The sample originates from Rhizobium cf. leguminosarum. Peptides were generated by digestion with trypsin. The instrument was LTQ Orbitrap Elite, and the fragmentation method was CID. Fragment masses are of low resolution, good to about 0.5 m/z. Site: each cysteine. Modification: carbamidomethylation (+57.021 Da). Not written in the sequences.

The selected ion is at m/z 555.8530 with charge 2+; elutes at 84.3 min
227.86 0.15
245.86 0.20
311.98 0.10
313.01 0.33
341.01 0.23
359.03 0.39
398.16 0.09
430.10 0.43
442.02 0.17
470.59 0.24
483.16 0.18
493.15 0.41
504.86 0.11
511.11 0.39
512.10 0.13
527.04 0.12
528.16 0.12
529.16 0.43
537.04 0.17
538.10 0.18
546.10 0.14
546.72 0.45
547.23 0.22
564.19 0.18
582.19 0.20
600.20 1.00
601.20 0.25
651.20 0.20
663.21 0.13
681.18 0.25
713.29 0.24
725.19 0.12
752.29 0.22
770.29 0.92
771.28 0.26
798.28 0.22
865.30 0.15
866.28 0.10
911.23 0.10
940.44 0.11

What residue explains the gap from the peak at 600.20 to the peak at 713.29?
The peaks are 113.09 apart, matching leucine or isoleucine (L/I) with residue mass 113.08.

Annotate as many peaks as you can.
227.86 = b3, 245.86 = y2, 313.01 = a4, 341.01 = b4, 359.03 = y3, 398.16 = b5, 430.10 = y4, 442.02 = y9^2, 470.59 = y10^2, 483.16 = a6, 493.15 = b6-H2O, 511.11 = b6 or y5-H2O, 529.16 = y5, 546.72 = p-H2O^2, 564.19 = b7-H2O, 582.19 = b7, 600.20 = y6, 601.20 = y6 iso1, 663.21 = b8-H2O, 681.18 = b8, 713.29 = y7, 752.29 = b9, 770.29 = y8, 771.28 = y8 iso1, 865.30 = b10, 866.28 = b10 iso1, 940.44 = y10

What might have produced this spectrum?
GLGLGIAVALAR - 0.99

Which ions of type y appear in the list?
y2, y3, y4, y5, y6, y7, y8, y9 and y10.

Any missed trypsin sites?
The peptide contains none.

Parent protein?
3-oxoacyl-ACP reductase (A4A59_29410, A0A154IBJ1, Rhizobium leguminosarum), residues 18 to 29; it is shared, with other genes numbering 16.